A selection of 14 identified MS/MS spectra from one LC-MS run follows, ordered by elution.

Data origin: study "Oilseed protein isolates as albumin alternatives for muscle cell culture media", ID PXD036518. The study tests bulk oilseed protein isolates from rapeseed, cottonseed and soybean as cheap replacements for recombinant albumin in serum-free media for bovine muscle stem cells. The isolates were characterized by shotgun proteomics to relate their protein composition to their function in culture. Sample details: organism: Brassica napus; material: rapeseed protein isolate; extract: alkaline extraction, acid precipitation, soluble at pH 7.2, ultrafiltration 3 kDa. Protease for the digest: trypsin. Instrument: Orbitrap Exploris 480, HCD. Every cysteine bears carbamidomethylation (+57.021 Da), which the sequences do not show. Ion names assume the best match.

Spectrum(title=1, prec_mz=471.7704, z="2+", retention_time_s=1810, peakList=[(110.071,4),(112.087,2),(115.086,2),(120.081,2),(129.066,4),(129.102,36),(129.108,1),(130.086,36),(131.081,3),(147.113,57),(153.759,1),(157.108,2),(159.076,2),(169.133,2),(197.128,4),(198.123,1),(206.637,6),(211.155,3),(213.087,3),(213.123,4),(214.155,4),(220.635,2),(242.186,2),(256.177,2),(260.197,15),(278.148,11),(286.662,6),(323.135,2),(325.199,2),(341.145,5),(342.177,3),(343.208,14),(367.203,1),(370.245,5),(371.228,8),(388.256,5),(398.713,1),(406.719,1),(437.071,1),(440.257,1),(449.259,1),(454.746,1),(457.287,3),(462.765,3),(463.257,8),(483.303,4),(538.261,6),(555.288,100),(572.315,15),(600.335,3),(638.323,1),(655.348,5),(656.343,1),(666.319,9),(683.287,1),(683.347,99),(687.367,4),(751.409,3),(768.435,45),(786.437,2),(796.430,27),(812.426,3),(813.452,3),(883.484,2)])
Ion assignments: 147.113 is y1, 260.197 is y2, 388.256 is y3, 600.335 is y5, 687.367 is y6, 786.437 is y7, 256.177 is b2, 343.208 is b3, 440.257 is b4, 220.635 is b4++, 555.288 is b5, 278.148 is b5++, 683.347 is b6, 342.177 is b6++, 796.430 is b7, 129.102 is y1-H2O, 130.086 is y1-NH3, 242.186 is y2-H2O, 370.245 is y3-H2O, 371.228 is y3-NH3, 325.199 is b3-H2O, 538.261 is b5-NH3, 666.319 is b6-NH3, 655.348 is a6, 768.435 is a7, 462.765 is precursor-H2O++, 463.257 is precursor-NH3++, 213.087 is int(PD), 341.145 is int(PDQ), 112.087 is Imm-R-NH3
Top candidate: RVSPDQIK
Assignment confidence: 99%

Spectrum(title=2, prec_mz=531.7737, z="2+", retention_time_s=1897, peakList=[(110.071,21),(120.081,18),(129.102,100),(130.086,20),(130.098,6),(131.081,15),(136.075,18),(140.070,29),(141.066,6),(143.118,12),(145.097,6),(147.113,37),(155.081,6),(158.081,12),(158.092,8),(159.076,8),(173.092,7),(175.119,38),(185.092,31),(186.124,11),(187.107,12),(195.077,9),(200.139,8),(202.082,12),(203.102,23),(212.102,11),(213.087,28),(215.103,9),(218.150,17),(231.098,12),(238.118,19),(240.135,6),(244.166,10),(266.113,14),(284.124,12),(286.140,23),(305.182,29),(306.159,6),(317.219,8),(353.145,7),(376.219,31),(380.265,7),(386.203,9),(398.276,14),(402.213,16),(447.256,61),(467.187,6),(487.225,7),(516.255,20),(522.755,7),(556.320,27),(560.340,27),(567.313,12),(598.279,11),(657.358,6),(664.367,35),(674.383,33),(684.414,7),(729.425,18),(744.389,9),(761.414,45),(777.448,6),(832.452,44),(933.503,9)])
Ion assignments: 147.113 is y1, 218.150 is y2, 305.182 is y3, 376.219 is y4, 447.256 is y5, 560.340 is y6, 674.383 is y7, 761.414 is y8, 832.452 is y9, 933.503 is y10, 231.098 is b2, 129.102 is y1-H2O, 130.086 is y1-NH3, 200.139 is y2-H2O, 657.358 is y7-NH3, 744.389 is y8-NH3, 213.087 is b2-H2O, 284.124 is b3-H2O, 598.279 is b6-H2O, 203.102 is a2, 386.203 is int(ASNI)
Top candidate: ETASNIAASAK
Assignment confidence: 99%

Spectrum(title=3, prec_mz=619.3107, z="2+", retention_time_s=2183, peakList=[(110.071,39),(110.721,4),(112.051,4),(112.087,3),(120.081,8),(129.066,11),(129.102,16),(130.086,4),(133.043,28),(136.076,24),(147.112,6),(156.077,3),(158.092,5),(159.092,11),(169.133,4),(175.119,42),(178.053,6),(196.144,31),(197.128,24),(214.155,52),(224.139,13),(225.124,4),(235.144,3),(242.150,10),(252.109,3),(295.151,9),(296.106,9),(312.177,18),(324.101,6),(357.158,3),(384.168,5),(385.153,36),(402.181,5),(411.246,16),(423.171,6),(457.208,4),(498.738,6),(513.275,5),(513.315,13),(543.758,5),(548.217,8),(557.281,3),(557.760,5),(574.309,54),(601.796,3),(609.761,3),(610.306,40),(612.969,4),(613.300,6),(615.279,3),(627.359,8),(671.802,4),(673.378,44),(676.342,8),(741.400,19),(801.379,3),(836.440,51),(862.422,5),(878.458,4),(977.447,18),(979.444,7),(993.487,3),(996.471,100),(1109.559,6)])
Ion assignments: 175.119 is y1, 312.177 is y2, 411.246 is y3, 574.309 is y4, 673.378 is y5, 836.440 is y6, 996.471 is y7, 498.738 is y7++, 1109.559 is y8, 242.150 is b2, 402.181 is b3, 158.092 is y1-NH3, 295.151 is y2-NH3, 557.281 is y4-NH3, 979.444 is y7-NH3, 224.139 is b2-H2O, 225.124 is b2-NH3, 384.168 is b3-H2O, 385.153 is b3-NH3, 548.217 is b4-NH3, 214.155 is a2, 610.306 is precursor-H2O++, 296.106 is int(CY-CO), 324.101 is int(CY), 423.171 is int(CYV), 110.071 is Imm-H, 112.087 is Imm-R-NH3, 133.043 is Imm-C(cam), 136.076 is Imm-Y
Top candidate: QICYVYVHR
Assignment confidence: 99%

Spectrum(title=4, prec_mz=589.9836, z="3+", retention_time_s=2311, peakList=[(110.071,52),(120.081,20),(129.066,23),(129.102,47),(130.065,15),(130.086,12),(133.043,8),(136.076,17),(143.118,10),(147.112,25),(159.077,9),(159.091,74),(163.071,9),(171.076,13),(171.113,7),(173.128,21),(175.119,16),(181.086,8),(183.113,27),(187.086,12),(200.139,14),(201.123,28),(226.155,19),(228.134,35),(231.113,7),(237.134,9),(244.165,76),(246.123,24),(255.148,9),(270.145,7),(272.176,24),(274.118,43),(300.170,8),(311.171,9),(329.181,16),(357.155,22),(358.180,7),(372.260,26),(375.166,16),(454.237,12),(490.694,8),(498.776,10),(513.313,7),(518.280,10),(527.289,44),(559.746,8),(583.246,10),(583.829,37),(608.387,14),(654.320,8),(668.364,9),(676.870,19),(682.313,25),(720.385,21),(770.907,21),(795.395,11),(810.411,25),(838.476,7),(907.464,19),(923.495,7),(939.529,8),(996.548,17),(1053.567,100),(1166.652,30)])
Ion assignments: 147.112 is y1, 244.165 is y2, 372.260 is y3, 608.387 is y5, 838.476 is y7, 939.529 is y8, 996.548 is y9, 498.776 is y9++, 1053.567 is y10, 527.289 is y10++, 1166.652 is y11, 583.829 is y11++, 676.870 is y12++, 720.385 is y13++, 770.907 is y14++, 129.066 is b2, 228.134 is b3, 329.181 is b4, 129.102 is y1-H2O, 130.086 is y1-NH3, 226.155 is y2-H2O, 518.280 is y10-H2O++, 311.171 is b4-H2O, 200.139 is a3, 143.118 is int(AV-CO), 159.077 is int(GT), 171.113 is int(AV), 173.128 is int(VT-CO), 183.113 is int(VT-H2O), 201.123 is int(VT), 237.134 is int(HV), 246.123 is int(SW-CO), 272.176 is int(WL-CO), 274.118 is int(SW), 300.170 is int(WL), 357.155 is int(TSW-H2O), 375.166 is int(TSW), 110.071 is Imm-H, 159.091 is Imm-W
Top candidate: GAVTSWLGGTTEHVKPK
Assignment confidence: 99%

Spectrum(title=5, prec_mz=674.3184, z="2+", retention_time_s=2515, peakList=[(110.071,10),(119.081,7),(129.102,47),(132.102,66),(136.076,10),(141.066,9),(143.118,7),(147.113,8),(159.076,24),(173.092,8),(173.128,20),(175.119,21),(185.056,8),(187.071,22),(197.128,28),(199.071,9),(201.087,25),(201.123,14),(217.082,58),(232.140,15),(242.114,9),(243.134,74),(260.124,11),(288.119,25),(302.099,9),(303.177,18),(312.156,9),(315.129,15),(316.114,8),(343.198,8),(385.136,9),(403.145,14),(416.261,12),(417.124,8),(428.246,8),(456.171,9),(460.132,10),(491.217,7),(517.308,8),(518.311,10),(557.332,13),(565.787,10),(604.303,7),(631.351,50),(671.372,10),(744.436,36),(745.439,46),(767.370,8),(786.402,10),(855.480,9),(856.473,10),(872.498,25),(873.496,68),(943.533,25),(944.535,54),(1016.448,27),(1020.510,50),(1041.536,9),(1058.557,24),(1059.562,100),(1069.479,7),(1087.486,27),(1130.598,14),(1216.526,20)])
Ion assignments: 132.102 is y1, 343.198 is b3, 557.332 is b5, 671.372 is b6, 786.402 is b7, 1016.448 is b9, 1087.486 is b10, 1216.526 is b11, 243.134 is y2-H2O, 1069.479 is b10-H2O
Top candidate: VKDTLNDDDAEL
Assignment confidence: 99%

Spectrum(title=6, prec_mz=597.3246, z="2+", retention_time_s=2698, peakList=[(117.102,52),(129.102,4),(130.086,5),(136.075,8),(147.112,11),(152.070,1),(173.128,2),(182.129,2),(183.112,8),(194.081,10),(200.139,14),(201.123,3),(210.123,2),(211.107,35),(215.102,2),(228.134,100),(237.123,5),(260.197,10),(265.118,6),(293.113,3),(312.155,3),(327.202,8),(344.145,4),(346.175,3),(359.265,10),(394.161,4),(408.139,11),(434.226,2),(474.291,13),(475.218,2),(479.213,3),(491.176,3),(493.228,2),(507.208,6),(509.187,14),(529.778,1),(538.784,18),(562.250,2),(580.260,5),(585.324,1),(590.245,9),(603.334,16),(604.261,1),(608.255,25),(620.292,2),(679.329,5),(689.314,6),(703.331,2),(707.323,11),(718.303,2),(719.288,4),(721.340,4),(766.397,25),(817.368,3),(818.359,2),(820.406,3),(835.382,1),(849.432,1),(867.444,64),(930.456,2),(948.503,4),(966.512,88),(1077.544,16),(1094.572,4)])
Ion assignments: 147.112 is y1, 260.197 is y2, 359.265 is y3, 474.291 is y4, 603.334 is y5, 766.397 is y6, 867.444 is y7, 434.226 is y7++, 966.512 is y8, 1094.572 is y9, 228.134 is b2, 327.202 is b3, 835.382 is b7, 129.102 is y1-H2O, 130.086 is y1-NH3, 585.324 is y5-H2O, 849.432 is y7-H2O, 948.503 is y8-H2O, 1077.544 is y9-NH3, 538.784 is y9-H2O++, 210.123 is b2-H2O, 211.107 is b2-NH3, 703.331 is b6-NH3, 817.368 is b7-H2O, 818.359 is b7-NH3, 200.139 is a2, 173.128 is int(VT-CO), 183.112 is int(VT-H2O), 201.123 is int(VT), 215.102 is int(DV), 237.123 is int(TY-CO), 265.118 is int(TY), 293.113 is int(YE), 344.145 is int(EDV), 394.161 is int(TYE), 408.139 is int(YED), 493.228 is int(VTYE), 507.208 is int(YEDV), 509.187 is int(TYED), 136.075 is Imm-Y
Top candidate: VQVTYEDVIK
Assignment confidence: 99%

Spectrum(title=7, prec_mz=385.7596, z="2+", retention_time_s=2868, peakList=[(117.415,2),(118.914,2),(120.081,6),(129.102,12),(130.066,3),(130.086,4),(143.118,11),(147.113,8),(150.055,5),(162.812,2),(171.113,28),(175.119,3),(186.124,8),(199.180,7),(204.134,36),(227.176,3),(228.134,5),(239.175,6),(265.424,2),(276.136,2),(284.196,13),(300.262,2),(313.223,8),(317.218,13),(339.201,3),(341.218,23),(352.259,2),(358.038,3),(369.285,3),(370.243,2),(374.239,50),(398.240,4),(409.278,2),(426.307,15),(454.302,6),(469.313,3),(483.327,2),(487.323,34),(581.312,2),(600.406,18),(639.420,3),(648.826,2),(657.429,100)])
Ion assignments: 147.113 is y1, 204.134 is y2, 317.218 is y3, 374.239 is y4, 487.323 is y5, 600.406 is y6, 657.429 is y7, 171.113 is b2, 284.196 is b3, 454.302 is b5, 129.102 is y1-H2O, 130.086 is y1-NH3, 186.124 is y2-H2O, 143.118 is a2, 426.307 is a5, 199.180 is int(LI-CO), 227.176 is int(LI), 228.134 is int(GLG), 341.218 is int(GLIG)
Top candidate: IGLIGLGK
Assignment confidence: 99%

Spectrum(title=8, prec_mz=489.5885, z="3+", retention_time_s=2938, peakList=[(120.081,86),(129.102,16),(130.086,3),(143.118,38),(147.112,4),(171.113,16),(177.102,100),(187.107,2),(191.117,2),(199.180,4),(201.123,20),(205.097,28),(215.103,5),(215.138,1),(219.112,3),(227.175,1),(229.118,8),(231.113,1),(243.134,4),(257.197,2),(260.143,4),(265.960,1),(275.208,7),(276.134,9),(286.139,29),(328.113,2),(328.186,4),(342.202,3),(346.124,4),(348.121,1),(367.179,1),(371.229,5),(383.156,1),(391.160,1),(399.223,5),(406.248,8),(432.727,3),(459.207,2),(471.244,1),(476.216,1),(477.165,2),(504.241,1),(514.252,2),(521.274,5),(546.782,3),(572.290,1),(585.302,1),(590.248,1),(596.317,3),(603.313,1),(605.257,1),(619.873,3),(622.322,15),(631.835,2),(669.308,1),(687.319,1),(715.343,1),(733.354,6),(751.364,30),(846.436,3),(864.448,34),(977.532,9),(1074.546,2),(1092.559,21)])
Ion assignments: 147.112 is y1, 275.208 is y2, 406.248 is y3, 521.274 is y4, 622.322 is y5, 751.364 is y6, 864.448 is y7, 432.727 is y7++, 977.532 is y8, 1092.559 is y9, 546.782 is y9++, 596.317 is y10++, 631.835 is y11++, 205.097 is b2, 276.134 is b3, 603.313 is b6, 129.102 is y1-H2O, 130.086 is y1-NH3, 257.197 is y2-H2O, 733.354 is y6-H2O, 367.179 is y6-H2O++, 846.436 is y7-H2O, 1074.546 is y9-H2O, 585.302 is b6-H2O, 177.102 is a2, 143.118 is int(AV-CO), 171.113 is int(AV), 187.107 is int(VD-CO), 191.117 is int(FA-CO), 199.180 is int(II-CO), 201.123 is int(DI-CO), 215.103 is int(VD), 215.138 is int(IE-CO), 219.112 is int(FA), 227.175 is int(II), 229.118 is int(DI), 243.134 is int(IE), 260.143 is int(MK), 286.139 is int(AVD), 328.113 is int(ETD-H2O), 328.186 is int(VDI), 342.202 is int(DII), 346.124 is int(ETD), 348.121 is int(TDM), 399.223 is int(AVDI), 459.207 is int(IETD), 471.244 is int(DIIE), 476.216 is int(TDMK), 477.165 is int(ETDM), 120.081 is Imm-F
Top candidate: GFAVDIIETDMKK
Assignment confidence: 99%

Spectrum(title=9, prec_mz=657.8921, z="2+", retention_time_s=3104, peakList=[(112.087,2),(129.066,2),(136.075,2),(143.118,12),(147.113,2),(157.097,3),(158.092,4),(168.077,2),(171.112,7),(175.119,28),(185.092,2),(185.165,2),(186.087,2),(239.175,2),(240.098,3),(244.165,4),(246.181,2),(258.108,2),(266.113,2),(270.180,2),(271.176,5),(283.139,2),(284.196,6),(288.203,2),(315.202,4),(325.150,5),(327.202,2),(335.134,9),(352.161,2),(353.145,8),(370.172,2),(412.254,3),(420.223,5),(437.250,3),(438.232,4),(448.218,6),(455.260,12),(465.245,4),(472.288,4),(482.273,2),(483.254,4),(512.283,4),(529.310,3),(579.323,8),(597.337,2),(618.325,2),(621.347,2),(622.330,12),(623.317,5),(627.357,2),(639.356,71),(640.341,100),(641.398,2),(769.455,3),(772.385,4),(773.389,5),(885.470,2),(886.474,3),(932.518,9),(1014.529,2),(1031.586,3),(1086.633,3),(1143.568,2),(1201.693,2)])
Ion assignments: 147.113 is y1, 244.165 is y2, 315.202 is y3, 641.398 is y6, 769.455 is y7, 932.518 is y8, 1031.586 is y9, 1201.693 is y11, 171.112 is b2, 284.196 is b3, 143.118 is a2, 136.075 is Imm-Y
Top candidate: IGLVYQINVAPK
Assignment confidence: 90%

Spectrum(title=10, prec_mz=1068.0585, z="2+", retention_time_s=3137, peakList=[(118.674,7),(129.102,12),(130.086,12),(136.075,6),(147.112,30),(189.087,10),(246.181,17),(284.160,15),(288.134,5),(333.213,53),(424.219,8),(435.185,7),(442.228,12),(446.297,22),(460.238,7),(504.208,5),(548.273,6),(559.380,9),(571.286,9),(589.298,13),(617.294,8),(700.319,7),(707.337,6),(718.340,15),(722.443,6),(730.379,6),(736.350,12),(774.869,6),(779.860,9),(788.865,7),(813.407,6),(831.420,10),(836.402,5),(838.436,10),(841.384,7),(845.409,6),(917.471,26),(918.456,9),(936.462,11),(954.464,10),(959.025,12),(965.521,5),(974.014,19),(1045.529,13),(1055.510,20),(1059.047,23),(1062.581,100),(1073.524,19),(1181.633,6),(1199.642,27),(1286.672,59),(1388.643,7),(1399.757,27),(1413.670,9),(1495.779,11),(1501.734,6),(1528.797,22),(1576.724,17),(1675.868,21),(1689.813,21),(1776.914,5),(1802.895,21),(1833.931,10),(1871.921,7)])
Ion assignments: 147.112 is y1, 246.181 is y2, 333.213 is y3, 446.297 is y4, 559.380 is y5, 722.443 is y6, 965.521 is y8, 1062.581 is y9, 1199.642 is y10, 1286.672 is y11, 1399.757 is y12, 1528.797 is y13, 1675.868 is y14, 838.436 is y14++, 1776.914 is y15, 1833.931 is y16, 917.471 is y16++, 974.014 is y17++, 189.087 is b2, 460.238 is b5, 736.350 is b7, 936.462 is b9, 1073.524 is b10, 1413.670 is b13, 707.337 is b13++, 1576.724 is b14, 788.865 is b14++, 1689.813 is b15, 845.409 is b15++, 1802.895 is b16, 129.102 is y1-H2O, 130.086 is y1-NH3, 1181.633 is y10-H2O, 284.160 is b3-H2O, 442.228 is b5-H2O, 589.298 is b6-H2O, 718.340 is b7-H2O, 831.420 is b8-H2O, 918.456 is b9-H2O, 1055.510 is b10-H2O, 779.860 is b14-H2O++, 836.402 is b15-H2O++, 1871.921 is b17-H2O, 1045.529 is a10, 1059.047 is precursor-H2O++, 435.185 is int(GTFE), 504.208 is int(PNEY), 617.294 is int(PNEYL), 730.379 is int(PNEYLI), 136.075 is Imm-Y
Top candidate: STIGTFEISHPNEYLISVK
Assignment confidence: 99%

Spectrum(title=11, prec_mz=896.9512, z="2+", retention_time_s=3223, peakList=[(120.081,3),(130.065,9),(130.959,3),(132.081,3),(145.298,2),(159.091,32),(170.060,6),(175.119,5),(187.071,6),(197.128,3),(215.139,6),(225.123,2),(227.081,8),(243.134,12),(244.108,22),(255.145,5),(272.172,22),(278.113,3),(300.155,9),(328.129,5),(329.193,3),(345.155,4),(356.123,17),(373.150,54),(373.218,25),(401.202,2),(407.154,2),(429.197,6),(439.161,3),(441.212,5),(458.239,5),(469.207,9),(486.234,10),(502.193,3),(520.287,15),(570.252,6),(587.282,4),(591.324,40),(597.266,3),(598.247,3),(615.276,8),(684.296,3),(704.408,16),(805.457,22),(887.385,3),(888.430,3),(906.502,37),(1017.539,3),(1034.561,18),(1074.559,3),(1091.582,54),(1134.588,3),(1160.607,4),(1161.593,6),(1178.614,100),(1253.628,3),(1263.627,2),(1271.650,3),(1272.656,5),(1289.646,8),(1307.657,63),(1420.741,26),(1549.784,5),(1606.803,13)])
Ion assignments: 175.119 is y1, 272.172 is y2, 373.218 is y3, 520.287 is y4, 591.324 is y5, 704.408 is y6, 805.457 is y7, 906.502 is y8, 1034.561 is y9, 1091.582 is y10, 1178.614 is y11, 1307.657 is y12, 1420.741 is y13, 1549.784 is y14, 1606.803 is y15, 244.108 is b2, 373.150 is b3, 486.234 is b4, 615.276 is b5, 887.385 is b8, 255.145 is y2-NH3, 1017.539 is y9-NH3, 1074.559 is y10-NH3, 1160.607 is y11-H2O, 1161.593 is y11-NH3, 1289.646 is y12-H2O, 597.266 is b5-H2O, 684.296 is b6-H2O, 345.155 is a3, 458.239 is a4, 587.282 is a5, 888.430 is precursor-NH3++, 187.071 is int(GE), 197.128 is int(TI-H2O), 215.139 is int(TI), 225.123 is int(EL-H2O), 243.134 is int(EL), 300.155 is int(GEL), 429.197 is int(GELE), 120.081 is Imm-F, 159.091 is Imm-W
Top candidate: WGELESGQTTIAFTPR
Assignment confidence: 99%

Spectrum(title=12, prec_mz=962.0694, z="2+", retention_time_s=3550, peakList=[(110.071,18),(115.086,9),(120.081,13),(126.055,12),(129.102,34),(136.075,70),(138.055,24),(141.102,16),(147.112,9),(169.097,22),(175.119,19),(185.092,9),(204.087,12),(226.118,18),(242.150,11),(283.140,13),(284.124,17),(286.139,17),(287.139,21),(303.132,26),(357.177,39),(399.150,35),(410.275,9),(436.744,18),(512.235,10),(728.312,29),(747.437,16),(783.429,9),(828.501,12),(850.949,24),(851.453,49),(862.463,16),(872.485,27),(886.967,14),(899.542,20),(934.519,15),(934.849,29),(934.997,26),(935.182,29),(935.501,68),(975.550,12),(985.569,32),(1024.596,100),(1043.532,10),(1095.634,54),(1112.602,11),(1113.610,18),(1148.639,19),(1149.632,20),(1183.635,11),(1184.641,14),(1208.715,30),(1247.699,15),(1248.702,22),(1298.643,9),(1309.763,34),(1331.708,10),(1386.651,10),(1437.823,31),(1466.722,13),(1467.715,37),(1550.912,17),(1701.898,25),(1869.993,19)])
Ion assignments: 175.119 is y1, 1024.596 is y9, 1095.634 is y10, 1208.715 is y11, 1309.763 is y12, 1437.823 is y13, 1550.912 is y14, 828.501 is b7, 899.542 is b8
Top candidate: KLMIQTLAPLGCLPIVR
Assignment confidence: 90%

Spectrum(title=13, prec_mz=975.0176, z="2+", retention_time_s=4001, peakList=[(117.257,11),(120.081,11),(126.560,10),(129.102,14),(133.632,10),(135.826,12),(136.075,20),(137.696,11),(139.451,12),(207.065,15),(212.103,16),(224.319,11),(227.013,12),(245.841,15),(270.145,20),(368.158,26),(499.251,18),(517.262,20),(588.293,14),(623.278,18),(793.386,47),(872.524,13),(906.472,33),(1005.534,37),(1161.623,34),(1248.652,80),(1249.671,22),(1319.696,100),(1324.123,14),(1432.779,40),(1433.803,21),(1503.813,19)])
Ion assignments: 623.278 is y5, 793.386 is y7, 906.472 is y8, 1005.534 is y9, 1161.623 is y11, 1248.652 is y12, 1319.696 is y13, 1432.779 is y14, 1503.813 is y15, 517.262 is b6, 270.145 is b3-H2O, 499.251 is b6-H2O, 120.081 is Imm-F
Top candidate: LSSASALASGVVLGLFEDGR
Assignment confidence: 90%

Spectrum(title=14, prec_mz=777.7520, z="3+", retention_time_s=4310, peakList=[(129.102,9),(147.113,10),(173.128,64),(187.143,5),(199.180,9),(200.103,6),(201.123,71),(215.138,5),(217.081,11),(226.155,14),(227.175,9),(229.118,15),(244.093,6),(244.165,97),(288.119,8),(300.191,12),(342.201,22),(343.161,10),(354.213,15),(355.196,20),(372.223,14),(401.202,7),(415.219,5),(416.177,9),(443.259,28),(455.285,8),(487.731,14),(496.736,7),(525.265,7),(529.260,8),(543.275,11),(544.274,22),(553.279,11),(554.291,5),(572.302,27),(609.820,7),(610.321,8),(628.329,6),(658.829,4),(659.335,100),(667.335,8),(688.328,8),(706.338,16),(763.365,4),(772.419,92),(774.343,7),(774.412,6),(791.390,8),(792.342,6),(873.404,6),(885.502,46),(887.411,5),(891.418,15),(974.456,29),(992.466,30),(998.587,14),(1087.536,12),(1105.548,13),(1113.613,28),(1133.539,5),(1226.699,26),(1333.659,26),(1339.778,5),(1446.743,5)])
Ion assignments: 147.113 is y1, 244.165 is y2, 372.223 is y3, 443.259 is y4, 572.302 is y5, 659.335 is y6, 772.419 is y7, 885.502 is y8, 998.587 is y9, 1113.613 is y10, 1226.699 is y11, 1339.778 is y12, 201.123 is b2, 300.191 is b3, 415.219 is b4, 543.275 is b5, 706.338 is b6, 763.365 is b7, 891.418 is b8, 992.466 is b9, 1105.548 is b10, 1333.659 is b12, 1446.743 is b13, 129.102 is y1-H2O, 226.155 is y2-H2O, 354.213 is y3-H2O, 355.196 is y3-NH3, 554.291 is y5-H2O, 525.265 is b5-H2O, 688.328 is b6-H2O, 873.404 is b8-H2O, 974.456 is b9-H2O, 1087.536 is b10-H2O, 173.128 is a2, 187.143 is int(TI-CO), 199.180 is int(IL-CO), 200.103 is int(AQ), 215.138 is int(TI), 217.081 is int(SE), 227.175 is int(IL), 229.118 is int(LD), 244.093 is int(DQ), 288.119 is int(SEA), 342.201 is int(ILD), 343.161 is int(VDQ), 401.202 is int(LSEA), 416.177 is int(SEAQ), 455.285 is int(ILDL)
Top candidate: TVVDQYGQTILDLLLSEAQPK
Assignment confidence: 99%